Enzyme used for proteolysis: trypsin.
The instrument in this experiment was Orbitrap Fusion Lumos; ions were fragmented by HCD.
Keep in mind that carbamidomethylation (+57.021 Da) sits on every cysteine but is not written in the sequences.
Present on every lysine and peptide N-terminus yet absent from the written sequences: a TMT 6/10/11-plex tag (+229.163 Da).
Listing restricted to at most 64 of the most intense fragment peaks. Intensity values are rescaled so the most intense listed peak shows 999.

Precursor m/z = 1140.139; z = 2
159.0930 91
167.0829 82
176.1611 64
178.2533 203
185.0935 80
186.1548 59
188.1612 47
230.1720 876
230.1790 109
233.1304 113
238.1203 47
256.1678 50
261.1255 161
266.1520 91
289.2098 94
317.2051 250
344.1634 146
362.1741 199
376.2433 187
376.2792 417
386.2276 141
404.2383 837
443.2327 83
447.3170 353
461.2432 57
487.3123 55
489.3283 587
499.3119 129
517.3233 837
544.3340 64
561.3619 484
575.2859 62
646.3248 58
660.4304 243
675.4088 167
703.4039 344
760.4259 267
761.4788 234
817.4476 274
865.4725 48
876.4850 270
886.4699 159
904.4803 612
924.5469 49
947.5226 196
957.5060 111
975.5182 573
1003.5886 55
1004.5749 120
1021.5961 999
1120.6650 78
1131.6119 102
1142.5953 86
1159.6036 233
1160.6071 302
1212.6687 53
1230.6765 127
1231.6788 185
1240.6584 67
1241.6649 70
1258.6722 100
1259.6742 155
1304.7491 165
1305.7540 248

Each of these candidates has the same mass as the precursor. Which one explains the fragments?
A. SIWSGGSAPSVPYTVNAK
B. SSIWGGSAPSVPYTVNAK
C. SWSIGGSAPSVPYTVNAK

B, peptide SSIWGGSAPSVPYTVNAK.

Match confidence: 99%
Interpreted peaks: imm W (159.0930), internal PS-H2O (167.0829), internal PS (185.0935), whole tag (230.1720), internal PY-CO (233.1304), internal PY (261.1255), a1 (289.2098), b1 (317.2051), internal PYT-H2O (344.1634), internal PYT (362.1741), a2 (376.2433), y1 (376.2792), b2-H2O (386.2276), b2 (404.2383), y2 (447.3170), internal VPYT (461.2432), a3 (489.3283), b3-H2O (499.3119), b3 (517.3233), y3-NH3 (544.3340), y3 (561.3619), internal PYTVN (575.2859), internal PYTVNA (646.3248), y4 (660.4304), a4 (675.4088), b4 (703.4039), b5 (760.4259), y5 (761.4788), b6 (817.4476), a7 (876.4850), b7-H2O (886.4699), b7 (904.4803), y6 (924.5469), a8 (947.5226), b8-H2O (957.5060), b8 (975.5182), y7-H2O (1003.5886), y7-NH3 (1004.5749), y7 (1021.5961), y8 (1120.6650), precursor-NH3 2+ (1131.6119), b10 (1159.6036), b10 M+1 (1160.6071), a11 (1230.6765), a11 M+1 (1231.6788), b11-H2O (1240.6584), b11-H2O M+1 (1241.6649), b11 (1258.6722), b11 M+1 (1259.6742), y10 (1304.7491), y10 M+1 (1305.7540)